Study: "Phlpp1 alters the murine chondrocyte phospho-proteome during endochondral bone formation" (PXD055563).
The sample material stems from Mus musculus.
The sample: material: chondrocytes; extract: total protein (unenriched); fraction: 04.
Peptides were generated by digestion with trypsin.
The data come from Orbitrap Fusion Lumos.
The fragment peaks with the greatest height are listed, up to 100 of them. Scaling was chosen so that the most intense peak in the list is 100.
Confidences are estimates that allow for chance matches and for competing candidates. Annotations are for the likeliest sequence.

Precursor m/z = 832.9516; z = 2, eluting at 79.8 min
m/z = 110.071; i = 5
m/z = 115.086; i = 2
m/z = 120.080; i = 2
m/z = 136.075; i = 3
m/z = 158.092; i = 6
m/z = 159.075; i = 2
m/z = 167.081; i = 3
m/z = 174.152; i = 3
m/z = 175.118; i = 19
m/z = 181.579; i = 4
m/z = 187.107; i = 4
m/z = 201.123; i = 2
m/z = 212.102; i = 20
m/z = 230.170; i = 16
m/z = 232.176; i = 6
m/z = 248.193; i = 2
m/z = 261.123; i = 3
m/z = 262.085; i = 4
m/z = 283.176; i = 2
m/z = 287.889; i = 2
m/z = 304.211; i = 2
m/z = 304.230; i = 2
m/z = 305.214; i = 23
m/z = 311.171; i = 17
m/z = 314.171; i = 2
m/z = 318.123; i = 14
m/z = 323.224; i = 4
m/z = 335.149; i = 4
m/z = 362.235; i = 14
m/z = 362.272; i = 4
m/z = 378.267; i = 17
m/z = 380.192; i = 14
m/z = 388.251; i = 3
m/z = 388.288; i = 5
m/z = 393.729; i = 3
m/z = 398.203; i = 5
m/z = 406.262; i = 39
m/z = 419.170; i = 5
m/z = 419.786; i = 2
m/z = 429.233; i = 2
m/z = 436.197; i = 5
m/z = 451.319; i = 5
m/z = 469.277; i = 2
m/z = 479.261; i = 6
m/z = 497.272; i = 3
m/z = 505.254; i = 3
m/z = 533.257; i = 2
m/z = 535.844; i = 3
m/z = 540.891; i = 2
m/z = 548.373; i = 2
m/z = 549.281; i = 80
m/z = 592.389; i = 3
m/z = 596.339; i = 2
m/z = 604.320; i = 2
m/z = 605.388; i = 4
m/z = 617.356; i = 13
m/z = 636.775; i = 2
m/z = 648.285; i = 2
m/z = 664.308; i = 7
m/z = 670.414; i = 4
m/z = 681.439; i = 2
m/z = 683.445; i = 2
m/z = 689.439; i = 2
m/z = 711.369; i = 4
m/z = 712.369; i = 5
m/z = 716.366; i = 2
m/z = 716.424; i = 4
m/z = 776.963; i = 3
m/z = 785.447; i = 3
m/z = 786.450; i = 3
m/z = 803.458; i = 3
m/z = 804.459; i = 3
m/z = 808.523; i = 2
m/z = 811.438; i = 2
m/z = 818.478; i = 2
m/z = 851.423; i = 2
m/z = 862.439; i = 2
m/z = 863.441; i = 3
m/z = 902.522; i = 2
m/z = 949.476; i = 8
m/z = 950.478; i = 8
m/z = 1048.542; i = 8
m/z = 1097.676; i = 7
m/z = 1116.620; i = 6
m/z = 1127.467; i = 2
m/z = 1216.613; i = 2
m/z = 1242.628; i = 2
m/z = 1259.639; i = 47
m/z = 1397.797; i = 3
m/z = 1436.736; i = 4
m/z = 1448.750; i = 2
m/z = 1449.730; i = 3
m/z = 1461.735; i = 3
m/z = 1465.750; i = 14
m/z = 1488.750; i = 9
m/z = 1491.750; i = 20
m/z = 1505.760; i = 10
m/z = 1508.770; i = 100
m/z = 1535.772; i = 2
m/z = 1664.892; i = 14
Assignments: y1-NH3+ = 158.092 | y1+ = 175.118 | tag ion = 305.214 | internal-PNV = 311.171 | internal-VVD = 314.171 | y2-NH3+ = 318.123 | y2+ = 335.149 | a1+ = 378.267 | internal-PNVS = 398.203 | b1+ = 406.262 | y3-NH3+ = 419.170 | internal-VDLT = 429.233 | y3+ = 436.197 | internal-PNVSV = 497.272 | y4+ = 549.281 | internal-PNVSVV = 596.339 | b3+ = 617.356 | y5+ = 664.308 | b4+ = 716.424 | b5-H2O+ = 785.447 | b5+ = 803.458 | y7+ = 862.439 | b6+ = 902.522 | y8+ = 949.476 | y8+ iso1 = 950.478 | y9+ = 1048.542 | b8+ = 1116.620 | y11+ = 1259.639 | p+ = 1664.892
Candidate: [TMTpro]-TPNVSVVDLTC[Carbamidomethyl]R
Chance of being right: 99%
Monoisotopic mass: 1663.8888 Da; Precursor mass error: -0.1 ppm; Share of listed intensity explained: 48%; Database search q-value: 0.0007; Peptide ends: one end was not made by the enzyme